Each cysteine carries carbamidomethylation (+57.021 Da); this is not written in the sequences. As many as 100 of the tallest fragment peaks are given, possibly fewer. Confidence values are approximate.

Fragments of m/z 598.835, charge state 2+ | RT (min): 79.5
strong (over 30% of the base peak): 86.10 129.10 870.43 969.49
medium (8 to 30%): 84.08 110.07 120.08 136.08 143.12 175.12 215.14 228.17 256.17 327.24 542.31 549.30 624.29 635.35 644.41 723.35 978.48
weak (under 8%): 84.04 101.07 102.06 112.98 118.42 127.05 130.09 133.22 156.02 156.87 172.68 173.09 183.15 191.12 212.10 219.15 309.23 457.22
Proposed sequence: VKVFVNMFGR [99%]
PTMs: none
Calculated monoisotopic mass: 1195.6536 Da
Cleavages seen: 6 of 9
Protein match: Transcription termination/antitermination protein NusG (nusG, A0ABM5M3M5)
Taxon: Bacillus atrophaeus
Precursor neutral mass: 1195.655 Da
Order taken from the database: N6-G9
Peak labels: 175.12 is y1, 624.29 is y5, 723.35 is y6, 870.43 is y7, 969.49 is y8, 549.30 is y9(2+), 228.17 is b2, 327.24 is b3, 309.23 is b3-18, 84.08 is immonium K-17, 120.08 is immonium F

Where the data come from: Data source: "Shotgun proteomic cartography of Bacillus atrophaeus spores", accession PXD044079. The specimen is from Bacillus atrophaeus ATCC 9372. Spore proteins briefly migrated on SDS-PAGE, excised as a single band, trypsin digested, and analysed by LC-MS/MS on a Q Exactive HF. Recorded for this sample: strain: ATCC 9372; material: spores; extract: SDS-PAGE single band, trypsin digest. The enzyme used for digestion was trypsin. Mass spectrometer used: Q Exactive HF.